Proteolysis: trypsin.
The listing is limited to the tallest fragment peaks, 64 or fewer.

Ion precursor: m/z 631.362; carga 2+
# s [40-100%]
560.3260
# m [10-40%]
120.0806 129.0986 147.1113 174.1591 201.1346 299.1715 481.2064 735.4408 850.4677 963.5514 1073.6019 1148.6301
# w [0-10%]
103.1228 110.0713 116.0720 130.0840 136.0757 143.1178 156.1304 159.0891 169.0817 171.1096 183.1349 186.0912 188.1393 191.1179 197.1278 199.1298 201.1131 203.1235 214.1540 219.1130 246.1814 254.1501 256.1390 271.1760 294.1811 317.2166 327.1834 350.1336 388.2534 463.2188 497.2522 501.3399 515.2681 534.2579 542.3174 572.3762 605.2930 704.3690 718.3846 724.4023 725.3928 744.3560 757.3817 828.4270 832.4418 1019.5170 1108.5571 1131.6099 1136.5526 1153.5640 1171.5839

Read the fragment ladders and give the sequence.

From precursor m/z 631.362 and charge 2+, the neutral mass comes to 1260.709 Da.

We read the y series from the C-terminus, starting from water plus a proton (19.018):
y1 147.1113: +128.0935 = K
y2 246.1814: +99.0701 = V
y3 317.2166: +71.0352 = A
y4 388.2534: +71.0368 = A
y5 501.3399: +113.0865 = L/I
y6 572.3762: +71.0363 = A
y7 735.4408: +163.0646 = Y
y8 850.4677: +115.0269 = D
y9 963.5514: +113.0837 = L/I
y11 1148.6301: +185.0787 = a mass that would fit A + N, or G + Q
Last y ion to MH+: 113.09 = L/I

What the steps support is L[gap 185.0787]LDYALAAVK; they leave the rest open. Read L as L or I.

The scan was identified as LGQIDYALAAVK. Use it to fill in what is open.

Gap 185.0787 -> GQ (185.080)
The peptide's calculated mass is 1260.708 Da.

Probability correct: 99%
Peak assignments:
ion	m/z
y8	850.4677
y9	963.5514
b3	299.1715
y7	735.4408
y11	1148.6301
y10-H2O	1073.6019
y1	147.1113
y6	572.3762
y4	388.2534
y5	501.3399
y3	317.2166
immonium Y	136.0757
y1-NH3	130.0840
int(DYA)	350.1336
int(IDYA)	463.2188
a3	271.1760
y2	246.1814
b7-NH3	744.3560
y11-NH3	1131.6099
a2	143.1178